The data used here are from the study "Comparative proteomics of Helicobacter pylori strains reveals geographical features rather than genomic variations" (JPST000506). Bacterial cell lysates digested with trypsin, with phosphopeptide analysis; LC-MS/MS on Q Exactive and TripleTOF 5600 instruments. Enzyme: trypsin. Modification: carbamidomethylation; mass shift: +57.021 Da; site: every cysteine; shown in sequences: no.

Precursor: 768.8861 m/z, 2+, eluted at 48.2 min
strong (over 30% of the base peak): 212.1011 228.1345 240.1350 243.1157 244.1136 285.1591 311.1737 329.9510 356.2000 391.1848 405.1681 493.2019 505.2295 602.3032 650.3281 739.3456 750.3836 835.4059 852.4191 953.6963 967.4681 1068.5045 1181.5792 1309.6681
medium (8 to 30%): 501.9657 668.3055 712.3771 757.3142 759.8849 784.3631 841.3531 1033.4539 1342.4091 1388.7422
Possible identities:
1. LNGAITDLSFNEDK (high)
Molecular formula: C66H105N17O25
Theoretical neutral mass: 1535.7468 Da
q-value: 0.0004
Observed mass: 1535.758 Da
Order not shown by the fragments: L1-N2, T6-D7, S9-F10, E12-K14
Explained peaks: [(228.1345, "b2"), (285.1591, "b3"), (356.2000, "b4"), (391.1848, "y3"), (505.2295, "y4"), (739.3456, "y6"), (759.8849, "precursor-H2O++"), (852.4191, "y7"), (1068.5045, "y9"), (1181.5792, "y10")]